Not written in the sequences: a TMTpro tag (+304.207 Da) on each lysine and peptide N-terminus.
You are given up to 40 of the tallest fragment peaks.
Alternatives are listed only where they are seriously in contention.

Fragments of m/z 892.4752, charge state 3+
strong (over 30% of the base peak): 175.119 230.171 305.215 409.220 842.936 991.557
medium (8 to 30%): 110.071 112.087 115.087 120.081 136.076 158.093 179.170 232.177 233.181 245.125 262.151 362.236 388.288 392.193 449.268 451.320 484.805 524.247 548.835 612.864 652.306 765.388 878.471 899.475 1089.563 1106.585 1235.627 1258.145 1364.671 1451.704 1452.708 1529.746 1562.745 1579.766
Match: GSSKQQSEEDLLLQDFSR
Est. probability: 99%
Alternatives: nothing close
Calculated mass: 2674.4059 Da
Error: -0.8 ppm
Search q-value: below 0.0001
From protein: Translocon-associated protein subunit gamma (SSR3, Q9UNL2)
Location: 5-22
Neutral mass: 2674.404 Da
Explained peaks:
175.119 → y1 +R
262.151 → y2 +S
409.220 → y3 +F
524.247 → y4 +D
652.306 → y5 +Q
765.388 → y6 +L
878.471 → y7 +L
991.557 → y8 +L
1106.585 → y9 +D
1235.627 → y10 +E
1364.671 → y11 +E
1451.704 → y12 +S
1579.766 → y13 +Q
362.236 → b1 +G
449.268 → b2 +S
484.805 → b4++ +SK
548.835 → b5++ +Q
612.864 → b6++ +Q
842.936 → b10++
899.475 → b11++ +L
158.093 → y1-NH3
245.125 → y2-NH3
392.193 → y3-NH3
1089.563 → y9-NH3
1562.745 → y13-NH3
112.087 → R-NH3 immonium
120.081 → F immonium
305.215 → cleaved tag
1452.708 → y12 M+1

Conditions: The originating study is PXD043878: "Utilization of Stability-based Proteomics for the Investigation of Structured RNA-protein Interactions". Organism: Homo sapiens. Recorded for this sample: strain: LNCaP; material: nuclear lysate. Proteins were digested with trypsin. Peptides were fragmented with HCD and the spectra were recorded on Orbitrap Exploris 480.